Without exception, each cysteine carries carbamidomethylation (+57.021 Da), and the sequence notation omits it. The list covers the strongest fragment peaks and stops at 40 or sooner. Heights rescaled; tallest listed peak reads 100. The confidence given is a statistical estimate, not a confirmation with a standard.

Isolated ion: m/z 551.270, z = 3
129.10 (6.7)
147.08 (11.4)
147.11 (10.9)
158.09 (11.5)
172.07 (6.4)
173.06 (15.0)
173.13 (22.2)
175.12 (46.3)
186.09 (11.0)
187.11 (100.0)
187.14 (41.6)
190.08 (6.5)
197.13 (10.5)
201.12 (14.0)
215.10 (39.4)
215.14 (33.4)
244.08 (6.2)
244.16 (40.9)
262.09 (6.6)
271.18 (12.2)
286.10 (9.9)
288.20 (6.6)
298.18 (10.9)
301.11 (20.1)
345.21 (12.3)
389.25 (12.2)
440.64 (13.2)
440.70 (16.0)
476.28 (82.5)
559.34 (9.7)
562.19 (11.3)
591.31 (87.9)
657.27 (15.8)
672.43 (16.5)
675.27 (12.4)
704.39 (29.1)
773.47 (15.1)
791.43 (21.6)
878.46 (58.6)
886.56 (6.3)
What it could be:
1) DGQCTLVSSLDSTLR 0.99
Modified residues: only the fixed ones
Elemental formula: C66H114N20O27S
Calculated mass: 1650.7883 Da
Intensity explained: 75%
Backbone bonds with an ion: 12 of 14
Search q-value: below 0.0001
Organism: Homo sapiens
Ions assigned: y1-17 158.09, b2 173.06, SL-28 internal 173.13, y1 175.12, GQ internal 186.09, VS internal 187.11, TL-28 internal 187.14, TL-18 internal 197.13, SL internal 201.12, TL internal 215.14, CT-18 internal 244.08, CT internal 262.09, y2-17 271.18, y2 288.20, b3 301.11, y3 389.25, y4 476.28, b5 562.19, y5 591.31, b6-18 657.27, b6 675.27, y6 704.39, y7 791.43, y8 878.46

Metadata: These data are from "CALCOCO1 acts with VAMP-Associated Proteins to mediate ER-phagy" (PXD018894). Species of origin: Homo sapiens. Experimental condition: strain: Flp-In T-REx HEK293; material: cell lysate; genotype: stable expression of EGFP-CALCOCO1; treatment: bait: EGFP-CALCOCO1; extract: GFP immunoprecipitate. Digested with trypsin. Spectra from Q Exactive, fragmentation method HCD.